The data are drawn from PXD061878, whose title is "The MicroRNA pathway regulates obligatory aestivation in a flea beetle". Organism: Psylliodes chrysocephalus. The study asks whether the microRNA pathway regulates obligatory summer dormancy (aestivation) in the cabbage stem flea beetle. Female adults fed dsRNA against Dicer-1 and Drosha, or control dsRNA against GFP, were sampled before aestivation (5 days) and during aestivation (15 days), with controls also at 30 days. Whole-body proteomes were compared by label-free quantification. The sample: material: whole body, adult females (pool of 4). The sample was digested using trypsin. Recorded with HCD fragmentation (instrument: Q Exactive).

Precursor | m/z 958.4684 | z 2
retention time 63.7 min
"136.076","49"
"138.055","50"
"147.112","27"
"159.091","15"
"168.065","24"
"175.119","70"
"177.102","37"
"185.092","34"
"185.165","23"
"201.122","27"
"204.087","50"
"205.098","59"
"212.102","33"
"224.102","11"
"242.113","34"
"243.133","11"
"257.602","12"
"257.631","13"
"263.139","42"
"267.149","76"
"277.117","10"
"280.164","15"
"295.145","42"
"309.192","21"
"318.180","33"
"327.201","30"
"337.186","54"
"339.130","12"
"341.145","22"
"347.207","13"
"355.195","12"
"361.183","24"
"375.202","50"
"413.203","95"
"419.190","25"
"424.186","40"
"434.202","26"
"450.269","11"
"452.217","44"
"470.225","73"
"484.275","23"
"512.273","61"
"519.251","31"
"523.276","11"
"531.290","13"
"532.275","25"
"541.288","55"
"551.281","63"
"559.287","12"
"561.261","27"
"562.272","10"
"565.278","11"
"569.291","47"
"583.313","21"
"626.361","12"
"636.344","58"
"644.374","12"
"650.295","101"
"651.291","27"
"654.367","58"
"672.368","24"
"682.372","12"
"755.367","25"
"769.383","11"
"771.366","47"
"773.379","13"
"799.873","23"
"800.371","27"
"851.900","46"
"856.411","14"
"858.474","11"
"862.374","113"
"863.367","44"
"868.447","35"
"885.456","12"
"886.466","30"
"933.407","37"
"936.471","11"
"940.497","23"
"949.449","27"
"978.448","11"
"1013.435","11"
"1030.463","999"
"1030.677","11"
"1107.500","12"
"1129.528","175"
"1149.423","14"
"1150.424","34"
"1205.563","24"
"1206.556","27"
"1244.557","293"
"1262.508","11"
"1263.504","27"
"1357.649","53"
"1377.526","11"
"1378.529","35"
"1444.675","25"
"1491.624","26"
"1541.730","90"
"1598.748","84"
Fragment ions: y1 = 175.119; y3 = 361.183; y5 = 519.251; y6 = 650.295; y8 = 862.374; y9 = 933.407; y10 = 1030.463; y11 = 1129.528; y12 = 1244.557; y13 = 1357.649; y14 = 1444.675; y15 = 1541.730; y15²⁺ = 771.366; y16 = 1598.748; y16²⁺ = 799.873; y17²⁺ = 856.411; b2 = 205.098; b3 = 318.180; b4 = 375.202; b6 = 559.287; b7 = 672.368; b9 = 886.466; y10-NH3 = 1013.435; b7-H2O = 654.367; b8-H2O = 769.383; b9-H2O = 868.447; a2 = 177.102; a4 = 347.207; a6 = 531.290; a7 = 644.374; a9 = 858.474; p-H2O²⁺ = 949.449; internal PS = 185.092; internal SI = 201.122; internal GPS-H2O = 224.102; internal GPS = 242.113; internal IGPS = 355.195; internal PSID = 413.203; internal PSIDV = 512.273; y16²⁺ iso1 = 800.371
Ranking:
1) GFIGPSIDVPAPDMGTGER 99%
Modified residues: none
Calculated monoisotopic mass: 1914.9146 Da
Error: +4.0 ppm
Protein: glutamate dehydrogenase [NAD(P)(+)] (PSYICH_LOCUS13718, A0A9P0D849)
Position in protein: 210-228
Measured neutral mass: 1914.922 Da